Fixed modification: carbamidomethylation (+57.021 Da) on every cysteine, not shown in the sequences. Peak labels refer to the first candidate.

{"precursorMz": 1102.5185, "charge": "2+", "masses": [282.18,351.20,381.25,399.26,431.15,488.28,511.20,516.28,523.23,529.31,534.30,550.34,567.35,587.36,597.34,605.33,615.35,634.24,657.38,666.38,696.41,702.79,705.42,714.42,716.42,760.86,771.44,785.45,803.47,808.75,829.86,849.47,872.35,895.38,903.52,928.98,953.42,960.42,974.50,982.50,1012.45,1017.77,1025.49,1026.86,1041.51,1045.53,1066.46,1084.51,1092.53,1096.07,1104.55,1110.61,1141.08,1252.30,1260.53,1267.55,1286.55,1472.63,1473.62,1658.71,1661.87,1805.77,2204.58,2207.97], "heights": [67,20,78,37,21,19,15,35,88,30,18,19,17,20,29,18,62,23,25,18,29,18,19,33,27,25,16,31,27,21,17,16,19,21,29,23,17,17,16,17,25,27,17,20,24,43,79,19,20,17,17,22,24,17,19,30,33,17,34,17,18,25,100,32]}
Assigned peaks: y_4 = 523.23; y_9 = 1066.46; y_11 +GY = 1286.55; y_13 +AD = 1472.63; y_15 +SV = 1658.71; y_15++ = 829.86; y_16 +F = 1805.77; b_4 = 399.26; b_8 = 803.47; b_3-H2O = 282.18; b_4-H2O = 381.25; b_6-H2O = 615.35; b_7-H2O = 714.42; b_8-H2O = 785.45
Top candidate: VVTVFSVADGYSENNVFYGH - 0.90
Modified residues: none
Calculated mass: 2203.0222 Da
Precursor error: +0.1 ppm
Matched intensity: 34%
Bonds covered: 7 of 19
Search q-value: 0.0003
Order not shown by the fragments: V1-V4, S6-V7, G10-Y11, S12-V16, F17-H20

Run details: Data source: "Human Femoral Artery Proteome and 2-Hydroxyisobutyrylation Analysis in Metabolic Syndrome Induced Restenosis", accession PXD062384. Organism: Homo sapiens. The study examines how metabolic syndrome relates to restenosis after stenting in peripheral arterial disease, profiling the proteome and lysine 2-hydroxyisobutyrylation (Khib) in human femoral artery tissue. Whole-proteome and Khib-modified peptide analyses were performed on restenotic vessels from patients with and without metabolic syndrome. The sample was digested using trypsin. Acquisition instrument: timsTOF Pro. Peaks come from MaxQuant's processed lists, in which most multiply charged fragments are given as 1+.